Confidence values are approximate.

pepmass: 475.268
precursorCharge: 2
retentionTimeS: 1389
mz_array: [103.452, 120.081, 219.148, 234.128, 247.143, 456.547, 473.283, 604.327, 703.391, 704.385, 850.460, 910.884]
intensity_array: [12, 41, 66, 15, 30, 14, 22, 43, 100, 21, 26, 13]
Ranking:
- VFVMNAIR, probability 99%
Mods: none; Theoretical neutral mass: 948.5215 Da; Explained intensity: 81%; Backbone bonds with an ion: 4 of 7; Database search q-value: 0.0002; Measured neutral mass: 948.521 Da
Fragment ions: imm F at 120.081 | a2 at 219.148 | b2 at 247.143 | y4 at 473.283 | y5 at 604.327 | y6 at 703.391 | y7 at 850.460

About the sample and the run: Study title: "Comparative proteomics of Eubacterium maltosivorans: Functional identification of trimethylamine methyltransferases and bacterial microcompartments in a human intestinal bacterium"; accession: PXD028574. This sample is of Eubacterium maltosivorans origin. Conditions of this sample: material: cells; medium: basal medium with 2.5 g/L peptone and 2.5 g/L yeast extract; time: late exponential phase. Digestion enzyme: trypsin. How were the spectra acquired? On Orbitrap Exploris 480, using HCD.